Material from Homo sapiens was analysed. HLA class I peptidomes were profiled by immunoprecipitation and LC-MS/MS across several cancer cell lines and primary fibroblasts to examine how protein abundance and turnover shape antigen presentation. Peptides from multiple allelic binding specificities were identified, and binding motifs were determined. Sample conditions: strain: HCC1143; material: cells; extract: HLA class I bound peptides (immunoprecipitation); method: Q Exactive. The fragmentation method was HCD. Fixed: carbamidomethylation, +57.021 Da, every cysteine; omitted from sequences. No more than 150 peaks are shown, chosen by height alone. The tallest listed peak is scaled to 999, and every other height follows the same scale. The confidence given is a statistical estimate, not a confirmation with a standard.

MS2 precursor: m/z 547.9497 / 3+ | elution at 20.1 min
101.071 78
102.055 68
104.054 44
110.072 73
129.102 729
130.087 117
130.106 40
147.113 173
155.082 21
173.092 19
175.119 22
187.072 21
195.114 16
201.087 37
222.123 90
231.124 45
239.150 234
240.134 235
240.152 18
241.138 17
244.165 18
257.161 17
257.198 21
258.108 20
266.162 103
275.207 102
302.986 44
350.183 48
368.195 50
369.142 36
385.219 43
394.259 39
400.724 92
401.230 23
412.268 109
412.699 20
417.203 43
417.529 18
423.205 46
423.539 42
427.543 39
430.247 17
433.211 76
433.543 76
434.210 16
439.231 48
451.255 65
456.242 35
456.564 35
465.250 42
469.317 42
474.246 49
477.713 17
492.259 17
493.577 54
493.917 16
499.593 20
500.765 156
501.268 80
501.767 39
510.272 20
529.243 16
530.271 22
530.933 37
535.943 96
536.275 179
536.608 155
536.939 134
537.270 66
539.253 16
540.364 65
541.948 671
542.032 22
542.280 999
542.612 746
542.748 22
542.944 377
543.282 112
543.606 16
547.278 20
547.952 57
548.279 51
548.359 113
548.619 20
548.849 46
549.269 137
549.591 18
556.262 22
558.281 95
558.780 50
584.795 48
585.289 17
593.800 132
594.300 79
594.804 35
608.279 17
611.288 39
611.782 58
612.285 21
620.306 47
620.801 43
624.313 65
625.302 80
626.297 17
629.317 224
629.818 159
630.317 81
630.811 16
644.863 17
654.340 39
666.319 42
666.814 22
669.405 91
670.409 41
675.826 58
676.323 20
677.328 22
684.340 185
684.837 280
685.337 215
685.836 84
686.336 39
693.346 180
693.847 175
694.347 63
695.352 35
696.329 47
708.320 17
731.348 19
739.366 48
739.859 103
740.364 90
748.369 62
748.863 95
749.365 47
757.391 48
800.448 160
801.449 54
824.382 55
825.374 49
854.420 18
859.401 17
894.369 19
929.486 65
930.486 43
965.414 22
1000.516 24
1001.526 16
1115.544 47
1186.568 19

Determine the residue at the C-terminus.
Lysine [K].

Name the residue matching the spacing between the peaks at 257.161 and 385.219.
The observed gap, 128.058, agrees with the residue mass of glutamine (Q), 128.059.

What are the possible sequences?
QKQAADAEMEKHKK
Assignment confidence: confident, 99%

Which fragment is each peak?
542.280 = p-NH3 3+, 542.612 = p-NH3 3+ iso1, 129.102 = y1-H2O, 541.948 = p-H2O 3+, 542.944 = p-NH3 3+ iso2, 684.837 = y12-NH3 2+, 240.134 = b2-NH3, 239.150 = b2-H2O, 629.317 = y11 2+, 685.337 = y12-NH3 2+ iso1, 684.340 = y12-H2O 2+, 693.346 = y12 2+, 693.847 = y12 2+ iso1, 147.113 = y1, 800.448 = y6, 629.818 = y11 2+ iso1, 500.765 = y8 2+, 593.800 = y10 2+, 130.087 = y1-NH3, 543.282 = p-NH3 3+ iso3, 412.268 = y3, 739.859 = b13-NH3 2+, 266.162 = int(KH), 275.207 = y2, 558.281 = y9 2+, 400.724 = y6 2+, 669.405 = y5, 740.364 = b13-NH3 2+ iso1, 685.836 = y12-NH3 2+ iso2, 630.317 = y11 2+ iso2, 501.268 = y8 2+ iso1, 625.302 = b6-NH3, 594.300 = y10 2+ iso1, 101.071 = a1, 110.072 = imm(H), 102.055 = imm(E), 540.364 = y4, 929.486 = y7, 624.313 = b6-H2O, 694.347 = y12 2+ iso2, 748.369 = b13 2+, 547.952 = p 3+, 824.382 = b8-H2O, 801.449 = y6 iso1, 558.780 = y9 2+ iso1, 368.195 = b3-NH3, 825.374 = b8-NH3, 439.231 = b4-NH3, 739.366 = b13-H2O 2+, 757.391 = y13 2+, 584.795 = y10-H2O 2+, 620.306 = y11-H2O 2+, 1115.544 = y9, 696.329 = b7-NH3, 104.054 = imm(M), 930.486 = y7 iso1, 385.219 = b3, 465.250 = y7 2+, 670.409 = y5 iso1, 130.106 = y1-H2O iso1, 394.259 = y3-H2O, 686.336 = y12-NH3 2+ iso3, 501.767 = y8 2+ iso2, 201.087 = int(AE), 594.804 = y10 2+ iso2, 456.242 = y7-H2O 2+, 1000.516 = y8, 401.230 = y6 2+ iso1, 542.748 = b10-H2O 2+, 187.072 = int(AD), 257.198 = y2-H2O, 412.699 = b8-H2O 2+, 258.108 = int(AAD), 510.272 = b5-NH3, 1186.568 = y10, 173.092 = int(AE-CO), 240.152 = b2-H2O iso1, 492.259 = y8-NH3 2+, 241.138 = b2-NH3 iso1, 257.161 = b2, 1001.526 = y8 iso1

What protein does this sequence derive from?
Plectin (PLEC, Q15149), residues 2296 to 2309.

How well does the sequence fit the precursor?
Against the calculated m/z of 547.9508, the error is -1.9 ppm.

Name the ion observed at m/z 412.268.
It is y3 at m/z 412.268: the last 3 residues (HKK), charge 1+.